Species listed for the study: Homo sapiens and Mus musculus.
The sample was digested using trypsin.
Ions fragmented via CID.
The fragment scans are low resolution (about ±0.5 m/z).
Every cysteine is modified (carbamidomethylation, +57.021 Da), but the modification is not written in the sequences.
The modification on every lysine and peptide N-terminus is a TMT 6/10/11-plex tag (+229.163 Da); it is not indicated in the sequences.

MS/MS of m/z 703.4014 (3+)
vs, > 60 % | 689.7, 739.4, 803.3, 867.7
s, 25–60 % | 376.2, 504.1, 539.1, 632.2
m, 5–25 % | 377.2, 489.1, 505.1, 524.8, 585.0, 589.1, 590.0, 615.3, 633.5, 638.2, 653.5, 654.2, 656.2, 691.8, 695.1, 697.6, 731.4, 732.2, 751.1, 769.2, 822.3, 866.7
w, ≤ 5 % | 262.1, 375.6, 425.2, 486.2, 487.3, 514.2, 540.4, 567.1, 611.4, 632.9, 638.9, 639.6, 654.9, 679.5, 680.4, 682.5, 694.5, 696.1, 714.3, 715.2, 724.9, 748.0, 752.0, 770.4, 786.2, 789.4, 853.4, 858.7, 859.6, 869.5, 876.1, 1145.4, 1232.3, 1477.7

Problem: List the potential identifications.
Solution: LQHAAQVAEEAVQQK (0.99)

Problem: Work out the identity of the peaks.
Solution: 376.2 y1 | 377.2 y1 isotope | 486.2 y2-H2O | 487.3 y2-NH3 | 489.1 b7++ | 504.1 y2 | 505.1 y2 isotope | 524.8 b8++ | 615.3 y3-NH3 | 632.2 y3 | 654.2 b10++ | 689.7 b11++ | 697.6 p-H2O+++ | 714.3 y4-NH3 | 715.2 y4-NH3 isotope | 731.4 y4 | 739.4 b12++ | 751.1 y12++ | 803.3 b13++ | 866.7 b14++

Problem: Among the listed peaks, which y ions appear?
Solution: y1, y2, y3, y4 and y12.

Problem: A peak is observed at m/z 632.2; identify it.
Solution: m/z: 632.2 | Ion: y3 | Description: the last 3 residues (QQK), charge 1+

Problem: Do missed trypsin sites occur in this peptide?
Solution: It has none.